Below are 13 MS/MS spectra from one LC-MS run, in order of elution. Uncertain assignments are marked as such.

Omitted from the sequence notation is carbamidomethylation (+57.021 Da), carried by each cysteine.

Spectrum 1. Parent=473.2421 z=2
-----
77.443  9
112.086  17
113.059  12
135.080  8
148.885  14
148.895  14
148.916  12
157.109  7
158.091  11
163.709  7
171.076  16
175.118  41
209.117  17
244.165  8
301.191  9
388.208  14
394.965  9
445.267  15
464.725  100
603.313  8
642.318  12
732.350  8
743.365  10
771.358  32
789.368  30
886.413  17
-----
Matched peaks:
ion	m/z
Imm-R-NH3	112.086
y1-H2O	157.109
y1-NH3	158.091
y1	175.118
precursor-NH3++	464.725
y5	603.313
b6	642.318
y6	732.350
a7	743.365
b7	771.358
y7	789.368
Sequence: RGEELGER
Match confidence: almost certain
Intensity explained: 61% | Organism: Toxoplasma gondii

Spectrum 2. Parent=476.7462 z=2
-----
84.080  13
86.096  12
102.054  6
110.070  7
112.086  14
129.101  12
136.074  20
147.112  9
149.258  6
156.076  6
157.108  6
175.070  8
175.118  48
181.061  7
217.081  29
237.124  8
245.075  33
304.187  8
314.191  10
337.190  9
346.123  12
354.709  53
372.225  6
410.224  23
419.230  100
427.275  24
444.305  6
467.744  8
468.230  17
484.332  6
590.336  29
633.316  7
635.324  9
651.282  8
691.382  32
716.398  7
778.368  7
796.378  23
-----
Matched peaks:
ion	m/z
Imm-L/I	86.096
Imm-E	102.054
Imm-R-NH3	112.086
Imm-Y	136.074
y1-H2O	157.108
y1	175.118
a2	217.081
b2	245.075
y4++	304.187
y2-NH3	314.191
b3	346.123
y5++	354.709
y6-H2O++	410.224
y6++	419.230
y3-NH3	427.275
y3	444.305
precursor-NH3++	468.230
y4-NH3	590.336
y5-NH3	691.382
b6	778.368
Sequence: DETYLRR
Match confidence: highly likely
Intensity explained: 75% | Organism: Toxoplasma gondii

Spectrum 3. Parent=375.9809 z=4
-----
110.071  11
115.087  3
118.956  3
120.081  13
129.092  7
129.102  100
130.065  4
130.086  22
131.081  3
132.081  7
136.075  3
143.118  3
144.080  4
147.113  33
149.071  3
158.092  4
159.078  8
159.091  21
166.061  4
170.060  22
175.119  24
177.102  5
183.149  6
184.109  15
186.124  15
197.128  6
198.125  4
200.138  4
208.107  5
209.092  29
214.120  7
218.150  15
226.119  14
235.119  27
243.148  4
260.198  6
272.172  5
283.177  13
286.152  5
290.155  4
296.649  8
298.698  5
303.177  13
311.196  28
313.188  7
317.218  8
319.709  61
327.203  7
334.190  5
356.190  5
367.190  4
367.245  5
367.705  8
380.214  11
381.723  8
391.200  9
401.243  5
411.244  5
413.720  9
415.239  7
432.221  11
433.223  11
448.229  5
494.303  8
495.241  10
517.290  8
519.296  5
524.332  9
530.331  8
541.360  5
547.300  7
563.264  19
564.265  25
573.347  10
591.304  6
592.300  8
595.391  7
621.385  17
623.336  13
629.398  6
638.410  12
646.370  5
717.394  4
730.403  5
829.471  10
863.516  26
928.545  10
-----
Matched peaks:
ion	m/z
Imm-H	110.071
y1-H2O	129.102
y1-NH3	130.086
y1	147.113
a2	200.138
y2	218.150
y3	317.218
y5	530.331
y11++	573.347
y6	629.398
b6	638.410
y8	863.516
Sequence: INKPGKPHVNVVAK
Match confidence: almost certain
Intensity explained: 26% | Organism: Toxoplasma gondii

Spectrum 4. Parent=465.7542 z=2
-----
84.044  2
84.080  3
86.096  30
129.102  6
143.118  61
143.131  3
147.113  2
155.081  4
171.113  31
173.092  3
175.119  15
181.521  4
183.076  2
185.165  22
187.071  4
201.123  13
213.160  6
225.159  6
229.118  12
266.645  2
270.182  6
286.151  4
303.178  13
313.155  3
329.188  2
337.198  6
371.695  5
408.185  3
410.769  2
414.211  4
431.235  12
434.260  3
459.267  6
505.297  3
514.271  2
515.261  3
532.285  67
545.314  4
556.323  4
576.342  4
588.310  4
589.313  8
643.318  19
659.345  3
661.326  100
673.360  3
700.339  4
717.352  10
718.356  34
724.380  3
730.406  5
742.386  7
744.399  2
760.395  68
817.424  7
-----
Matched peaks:
ion	m/z
Imm-E-H2O	84.044
Imm-L/I	86.096
a2	143.118
b2	171.113
y1	175.119
internal-LV-CO	185.165
internal-VE-CO	201.123
internal-LV	213.160
internal-VE	229.118
y5++	266.645
b3	270.182
y3-NH3	286.151
y3	303.178
y7-H2O++	371.695
y4-NH3	414.211
y4	431.235
y5-H2O	514.271
y5-NH3	515.261
y5	532.285
y6-H2O	643.318
y6	661.326
y7-H2O	742.386
y7	760.395
Sequence: GLVETQGAR
Match confidence: almost certain
Intensity explained: 76% | Organism: Toxoplasma gondii

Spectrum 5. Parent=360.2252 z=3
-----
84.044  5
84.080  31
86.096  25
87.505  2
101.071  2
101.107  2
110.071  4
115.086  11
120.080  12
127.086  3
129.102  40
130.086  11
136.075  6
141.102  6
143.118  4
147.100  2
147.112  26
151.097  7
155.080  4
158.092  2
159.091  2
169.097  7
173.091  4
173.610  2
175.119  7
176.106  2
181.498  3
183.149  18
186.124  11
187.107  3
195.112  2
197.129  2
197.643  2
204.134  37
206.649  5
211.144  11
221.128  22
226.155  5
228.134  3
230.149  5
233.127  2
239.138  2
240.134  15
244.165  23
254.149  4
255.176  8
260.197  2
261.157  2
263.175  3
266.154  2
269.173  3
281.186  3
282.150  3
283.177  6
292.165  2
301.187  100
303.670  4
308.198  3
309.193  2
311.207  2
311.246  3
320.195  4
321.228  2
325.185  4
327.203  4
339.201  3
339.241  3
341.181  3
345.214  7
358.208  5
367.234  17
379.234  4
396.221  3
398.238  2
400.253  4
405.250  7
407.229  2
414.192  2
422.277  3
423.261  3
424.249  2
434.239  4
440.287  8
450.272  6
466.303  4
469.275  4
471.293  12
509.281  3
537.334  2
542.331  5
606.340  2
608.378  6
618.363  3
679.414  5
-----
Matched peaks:
ion	m/z
Imm-K-NH3	84.080
Imm-L/I	86.096
Imm-K	101.107
y1-H2O	129.102
y1-NH3	130.086
y1	147.112
y3++	151.097
y2-H2O	186.124
y2-NH3	187.107
y2	204.134
b2	230.149
internal-PAA	240.134
internal-VPG	254.149
b5++	269.173
y3-H2O	283.177
y3	301.187
internal-PLP	308.198
b3-H2O	309.193
y7++	320.195
internal-AVPG	325.185
b3	327.203
internal-PAAV	339.201
internal-KPL	339.241
internal-PLPA	379.234
y4	400.253
b4-H2O	422.277
b4-NH3	423.261
b4	440.287
internal-PLPAA	450.272
y5	471.293
b5	537.334
y6	542.331
b6	608.378
b7	679.414
Sequence: TKPLPAAVPGK
Match confidence: almost certain
Intensity explained: 58% | Organism: Toxoplasma gondii

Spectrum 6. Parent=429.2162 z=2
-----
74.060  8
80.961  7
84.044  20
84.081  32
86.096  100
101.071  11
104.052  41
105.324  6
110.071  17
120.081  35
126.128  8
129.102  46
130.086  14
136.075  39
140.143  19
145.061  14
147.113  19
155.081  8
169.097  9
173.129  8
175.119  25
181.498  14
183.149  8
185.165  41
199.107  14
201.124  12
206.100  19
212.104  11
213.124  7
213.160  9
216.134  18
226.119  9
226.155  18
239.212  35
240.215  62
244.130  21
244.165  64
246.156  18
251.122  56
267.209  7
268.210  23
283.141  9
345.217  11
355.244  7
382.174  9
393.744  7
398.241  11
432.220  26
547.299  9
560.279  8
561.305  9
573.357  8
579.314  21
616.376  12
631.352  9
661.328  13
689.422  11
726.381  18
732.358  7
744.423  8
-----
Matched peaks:
ion	m/z
Imm-T	74.060
Imm-K-NH3	84.081
Imm-M	104.052
Imm-F	120.081
y1-H2O	129.102
y1-NH3	130.086
Imm-Y	136.075
y1	147.113
y2-H2O	226.155
y2	244.165
a2	251.122
y3	345.217
internal-FYA	382.174
y4-H2O	398.241
y5-H2O	561.305
y5	579.314
y6	726.381
Sequence: MFYATPK
Match confidence: almost certain
Intensity explained: 38% | Organism: Toxoplasma gondii

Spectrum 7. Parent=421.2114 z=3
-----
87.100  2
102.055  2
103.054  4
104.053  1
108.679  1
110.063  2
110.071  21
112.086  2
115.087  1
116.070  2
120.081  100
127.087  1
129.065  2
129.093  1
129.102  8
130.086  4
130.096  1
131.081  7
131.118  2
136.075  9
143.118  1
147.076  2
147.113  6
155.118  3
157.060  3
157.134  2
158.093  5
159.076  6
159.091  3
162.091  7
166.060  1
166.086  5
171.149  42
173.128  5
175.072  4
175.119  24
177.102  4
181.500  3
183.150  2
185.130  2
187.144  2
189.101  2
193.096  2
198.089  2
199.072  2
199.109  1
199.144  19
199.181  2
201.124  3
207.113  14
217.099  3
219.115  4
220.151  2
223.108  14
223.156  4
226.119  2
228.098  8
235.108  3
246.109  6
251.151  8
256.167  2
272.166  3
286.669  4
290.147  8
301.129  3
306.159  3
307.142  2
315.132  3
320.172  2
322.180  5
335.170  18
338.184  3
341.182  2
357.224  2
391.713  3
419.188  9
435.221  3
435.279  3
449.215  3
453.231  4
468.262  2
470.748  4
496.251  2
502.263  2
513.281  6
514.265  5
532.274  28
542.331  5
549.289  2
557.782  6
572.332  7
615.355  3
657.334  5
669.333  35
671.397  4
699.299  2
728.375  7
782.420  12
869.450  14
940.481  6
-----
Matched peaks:
ion	m/z
Imm-E	102.055
Imm-H	110.071
Imm-R-NH3	112.086
Imm-F	120.081
internal-SA-CO	131.081
internal-SS-CO	147.076
internal-SS-H2O	157.060
y1-NH3	158.093
internal-SA	159.076
internal-SL-CO	173.128
internal-SS	175.072
y1	175.119
internal-SL	201.124
a2	207.113
b2-H2O	217.099
internal-LH-CO	223.156
internal-SSA-H2O	228.098
b2	235.108
internal-SSA	246.109
internal-LH	251.151
y2	290.147
internal-SLH-H2O	320.172
y5++	335.170
internal-SLH	338.184
y6++	391.713
y3	419.188
y8++	470.748
y9++	514.265
y4	532.274
y10++	557.782
y5	669.333
y6	782.420
y7	869.450
y8	940.481
Sequence: FSSASLHLEDR
Match confidence: almost certain
Intensity explained: 59% | Organism: Toxoplasma gondii

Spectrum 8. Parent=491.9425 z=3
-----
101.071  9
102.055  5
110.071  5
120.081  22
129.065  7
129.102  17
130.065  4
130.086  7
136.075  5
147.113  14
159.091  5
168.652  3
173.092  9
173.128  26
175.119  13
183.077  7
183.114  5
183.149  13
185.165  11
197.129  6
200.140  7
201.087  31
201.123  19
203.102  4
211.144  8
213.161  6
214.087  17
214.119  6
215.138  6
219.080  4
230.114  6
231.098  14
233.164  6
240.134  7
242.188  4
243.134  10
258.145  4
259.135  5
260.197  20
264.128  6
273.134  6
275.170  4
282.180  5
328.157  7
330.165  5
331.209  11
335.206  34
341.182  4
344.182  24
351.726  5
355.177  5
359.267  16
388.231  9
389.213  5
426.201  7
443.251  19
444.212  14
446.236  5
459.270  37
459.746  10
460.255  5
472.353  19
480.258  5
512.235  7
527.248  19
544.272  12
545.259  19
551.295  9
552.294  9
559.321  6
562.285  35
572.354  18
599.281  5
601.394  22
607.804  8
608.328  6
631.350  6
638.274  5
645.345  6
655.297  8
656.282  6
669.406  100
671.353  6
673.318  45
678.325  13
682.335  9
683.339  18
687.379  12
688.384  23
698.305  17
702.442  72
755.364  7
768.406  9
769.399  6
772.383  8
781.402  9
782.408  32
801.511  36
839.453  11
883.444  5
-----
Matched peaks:
ion	m/z
Imm-Q	101.071
Imm-E	102.055
y1-H2O	129.102
y1-NH3	130.086
y1	147.113
b2-H2O	240.134
y2-H2O	242.188
b2	258.145
y2	260.197
b5-H2O++	264.128
b5++	273.134
b6-H2O++	328.157
internal-VTE	330.165
internal-TEI	344.182
y6++	351.726
y3	359.267
b4-H2O	426.201
internal-VTEI	443.251
b4	444.212
y4	472.353
b5-H2O	527.248
b5	545.259
y5	601.394
b6-H2O	655.297
b6-NH3	656.282
b6	673.318
y6	702.442
b7-NH3	755.364
b7	772.383
y7	801.511
Sequence: KEGETQVTEIVLK
Match confidence: almost certain
Intensity explained: 36% | Organism: Toxoplasma gondii
Likely co-fragmented peptide: TVVMAASFR [z=2] - y1 175.119, b2 201.123, y4 480.258, y5 551.295, y6 682.335, y7 781.402

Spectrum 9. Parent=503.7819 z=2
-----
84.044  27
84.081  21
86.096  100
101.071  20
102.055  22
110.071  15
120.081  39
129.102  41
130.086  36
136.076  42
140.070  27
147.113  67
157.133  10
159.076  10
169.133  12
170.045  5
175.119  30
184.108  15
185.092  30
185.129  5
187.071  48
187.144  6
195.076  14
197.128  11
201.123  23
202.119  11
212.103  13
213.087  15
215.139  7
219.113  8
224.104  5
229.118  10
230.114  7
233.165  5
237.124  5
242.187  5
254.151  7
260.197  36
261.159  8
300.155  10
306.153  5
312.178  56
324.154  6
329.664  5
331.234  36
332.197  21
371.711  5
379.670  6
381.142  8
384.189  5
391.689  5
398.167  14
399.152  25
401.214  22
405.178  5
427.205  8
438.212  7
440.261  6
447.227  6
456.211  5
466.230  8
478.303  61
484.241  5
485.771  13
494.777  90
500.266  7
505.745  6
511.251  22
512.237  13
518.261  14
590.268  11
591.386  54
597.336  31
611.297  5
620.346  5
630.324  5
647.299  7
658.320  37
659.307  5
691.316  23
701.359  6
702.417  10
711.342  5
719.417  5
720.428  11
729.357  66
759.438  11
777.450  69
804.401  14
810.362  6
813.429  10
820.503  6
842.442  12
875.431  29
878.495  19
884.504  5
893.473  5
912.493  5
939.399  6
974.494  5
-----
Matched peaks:
ion	m/z
Imm-E-H2O	84.044
Imm-K-NH3	84.081
Imm-L/I	86.096
a1	101.071
Imm-E	102.055
Imm-F	120.081
y1-H2O	129.102
y1-NH3	130.086
y1	147.113
internal-AI-CO	157.133
internal-TG	159.076
internal-AI	185.129
internal-GE	187.071
a2	202.119
b2-H2O	212.103
b2-NH3	213.087
internal-FA	219.113
b2	230.114
internal-IF-CO	233.165
y2-H2O	242.187
y2	260.197
internal-IF	261.159
internal-GEI	300.155
y3	331.234
internal-IFA	332.197
b4-H2O	398.167
b4-NH3	399.152
internal-GEIF	447.227
y4	478.303
precursor-H2O++	494.777
b5-H2O	511.251
b5-NH3	512.237
y5	591.386
b6-H2O	658.320
b6-NH3	659.307
y6-H2O	702.417
y6	720.428
b7-H2O	729.357
y7-H2O	759.438
y7	777.450
b8-H2O	842.442
y8	878.495
Sequence: QTGEIFAIK
Match confidence: almost certain
Intensity explained: 63% | Organism: Toxoplasma gondii

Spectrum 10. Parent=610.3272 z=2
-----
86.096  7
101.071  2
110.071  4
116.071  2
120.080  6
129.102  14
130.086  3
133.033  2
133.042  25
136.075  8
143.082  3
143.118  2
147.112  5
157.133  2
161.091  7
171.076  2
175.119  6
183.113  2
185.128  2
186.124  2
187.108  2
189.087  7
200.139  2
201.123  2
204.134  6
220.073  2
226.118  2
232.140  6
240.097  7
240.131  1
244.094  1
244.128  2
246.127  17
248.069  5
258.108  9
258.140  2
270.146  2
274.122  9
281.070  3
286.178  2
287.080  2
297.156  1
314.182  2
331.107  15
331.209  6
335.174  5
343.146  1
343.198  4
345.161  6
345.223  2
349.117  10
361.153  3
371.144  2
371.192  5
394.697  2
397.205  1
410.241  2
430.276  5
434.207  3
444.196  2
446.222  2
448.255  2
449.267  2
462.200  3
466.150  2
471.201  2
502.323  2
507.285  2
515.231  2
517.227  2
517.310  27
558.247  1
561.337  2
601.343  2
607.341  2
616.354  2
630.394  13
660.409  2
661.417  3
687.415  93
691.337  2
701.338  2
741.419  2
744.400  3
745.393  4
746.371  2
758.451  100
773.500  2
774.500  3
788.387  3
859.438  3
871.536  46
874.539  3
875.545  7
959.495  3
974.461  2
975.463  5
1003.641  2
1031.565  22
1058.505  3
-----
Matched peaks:
ion	m/z
Imm-L/I	86.096
Imm-C(cam)	133.042
internal-LA-CO	157.133
a2	161.091
b2-H2O	171.076
y1	175.119
internal-LS-H2O	183.113
internal-LA	185.128
internal-SV	187.108
b2	189.087
internal-LS	201.123
internal-SC-CO	220.073
y2	232.140
internal-CL-CO	246.127
internal-SC	248.069
internal-CL	274.122
internal-SVV	286.178
y3-NH3	314.182
b3-H2O	331.107
y3	331.209
internal-SCL-H2O	343.146
internal-SVVG	343.198
internal-CLA	345.161
b3	349.117
internal-SCL	361.153
y4	430.276
a4	434.207
b4-H2O	444.196
b4	462.200
y10-H2O++	507.285
b5-H2O	515.231
y5	517.310
y6	630.394
y7	687.415
y8-NH3	741.419
y8	758.451
y9	871.536
y10	1031.565
Sequence: TSCLAGLSVVGR
Match confidence: almost certain
Intensity explained: 71% | Organism: Toxoplasma gondii

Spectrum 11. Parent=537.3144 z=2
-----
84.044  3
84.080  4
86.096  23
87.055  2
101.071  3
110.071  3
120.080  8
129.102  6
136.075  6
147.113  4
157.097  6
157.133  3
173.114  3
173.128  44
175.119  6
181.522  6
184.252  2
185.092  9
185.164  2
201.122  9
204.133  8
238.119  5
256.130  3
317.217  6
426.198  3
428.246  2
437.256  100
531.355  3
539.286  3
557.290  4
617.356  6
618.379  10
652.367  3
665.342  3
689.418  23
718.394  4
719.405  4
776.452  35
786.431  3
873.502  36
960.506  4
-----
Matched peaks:
ion	m/z
Imm-K-NH3	84.080
Imm-L/I	86.096
y1-H2O	129.102
y1	147.113
internal-PS-CO	157.097
a2	173.128
internal-PS	185.092
b2	201.122
y2	204.133
internal-PSA-H2O	238.119
internal-PSA	256.130
y3	317.217
y9-H2O++	428.246
y9++	437.256
y5	531.355
internal-PSASTI	557.290
y6	618.379
y7	689.418
y8	776.452
y9	873.502
Sequence: SLPSASTILGK
Match confidence: almost certain
Intensity explained: 81% | Organism: Toxoplasma gondii

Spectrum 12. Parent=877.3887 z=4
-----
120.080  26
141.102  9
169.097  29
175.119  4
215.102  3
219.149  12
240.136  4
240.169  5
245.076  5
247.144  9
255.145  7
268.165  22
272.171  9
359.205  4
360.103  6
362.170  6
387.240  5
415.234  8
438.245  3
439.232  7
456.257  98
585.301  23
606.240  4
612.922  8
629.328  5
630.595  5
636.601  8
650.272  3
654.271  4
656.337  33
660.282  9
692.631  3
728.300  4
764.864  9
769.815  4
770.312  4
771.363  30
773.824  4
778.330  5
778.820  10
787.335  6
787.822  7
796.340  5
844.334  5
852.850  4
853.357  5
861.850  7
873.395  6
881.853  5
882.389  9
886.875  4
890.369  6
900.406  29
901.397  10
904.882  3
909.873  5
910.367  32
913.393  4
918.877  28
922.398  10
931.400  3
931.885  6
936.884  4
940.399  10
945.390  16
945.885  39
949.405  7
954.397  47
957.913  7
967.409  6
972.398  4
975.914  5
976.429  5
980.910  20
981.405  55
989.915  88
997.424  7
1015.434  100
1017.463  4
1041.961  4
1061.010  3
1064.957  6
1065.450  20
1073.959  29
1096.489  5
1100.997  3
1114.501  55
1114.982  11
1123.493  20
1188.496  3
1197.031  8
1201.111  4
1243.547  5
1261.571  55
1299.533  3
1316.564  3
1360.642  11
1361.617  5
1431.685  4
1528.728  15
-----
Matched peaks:
ion	m/z
Imm-F	120.080
internal-AP-CO	141.102
internal-AP	169.097
y1	175.119
internal-VD	215.102
internal-VF-CO	219.149
internal-AAP	240.136
internal-DE	245.076
internal-VF	247.144
y2-NH3	255.145
internal-PAV	268.165
y2	272.171
y3	359.205
internal-DED	360.103
internal-FVD	362.170
internal-PAVF	415.234
y4-H2O	438.245
y4-NH3	439.232
y4	456.257
y5	585.301
b18+++	612.922
internal-PAVFVD	629.328
b19+++	636.601
b12-NH3++	650.272
y6	656.337
b20+++	660.282
b21+++	692.631
y14++	764.864
y7	771.363
b15-H2O++	787.335
b15-NH3++	787.822
b15++	796.340
b16-H2O++	852.850
b16-H2O++ 13C	853.357
b16++	861.850
b17-NH3++	881.853
y8-H2O	882.389
b17++	890.369
y8	900.406
b18-H2O++	909.873
b18-NH3++	910.367
b9-H2O	913.393
b18++	918.877
b19-H2O++	945.390
b19-NH3++	945.885
b19++	954.397
b20-H2O++	980.910
b20-NH3++	981.405
b20++	989.915
y9-H2O	997.424
y9	1015.434
b22-H2O++	1064.957
b22-NH3++	1065.450
b22++	1073.959
y10-H2O	1096.489
y10	1114.501
b23-NH3++	1114.982
b23++	1123.493
b24++	1197.031
y11	1261.571
b12-NH3	1299.533
b12	1316.564
y12	1360.642
y13	1431.685
y14	1528.728
Sequence: QGTGYMVGHHTM[Oxidation]SSTMGGAAPAVFVDEDAEPSPR
Match confidence: about even
Competing matches: QGTGYM[Oxidation]VGHHTMSSTMGGAAPAVFVDEDAEPSPR, about even
Organism: Toxoplasma gondii

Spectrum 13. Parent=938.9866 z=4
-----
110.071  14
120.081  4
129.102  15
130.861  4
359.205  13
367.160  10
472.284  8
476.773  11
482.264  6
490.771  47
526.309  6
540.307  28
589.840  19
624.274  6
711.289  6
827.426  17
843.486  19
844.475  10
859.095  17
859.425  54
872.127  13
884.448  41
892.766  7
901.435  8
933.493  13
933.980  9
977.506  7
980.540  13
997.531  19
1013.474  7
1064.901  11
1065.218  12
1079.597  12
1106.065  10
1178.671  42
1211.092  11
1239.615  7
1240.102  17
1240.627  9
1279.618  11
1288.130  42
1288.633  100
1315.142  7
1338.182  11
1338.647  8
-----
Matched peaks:
ion	m/z
Imm-H	110.071
b2-H2O++	120.081
y3	359.205
internal-PGPD	367.160
y4	472.284
b8-NH3++	482.264
b8++	490.771
b9++	540.307
b10++	589.840
y7	827.426
b7	843.486
y24+++	859.095
y8	884.448
b8	980.540
y9	997.531
b9	1079.597
b10	1178.671
y22++	1211.092
y23++	1239.615
y24-NH3++	1279.618
y24++	1288.130
y24++ 13C	1288.633
Sequence: KQLCLSLHVVPGPDEQSPALAEEEKLGPEEIPSR
Match confidence: highly likely
Intensity explained: 66%

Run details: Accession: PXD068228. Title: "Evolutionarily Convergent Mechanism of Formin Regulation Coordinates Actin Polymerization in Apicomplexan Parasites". Biological source: Toxoplasma gondii ME49. Recorded for this sample: strain: ME49; extract: in-gel tryptic digest. Proteins were subjected to digestion with trypsin. Mass spectrometer used: Orbitrap Eclipse.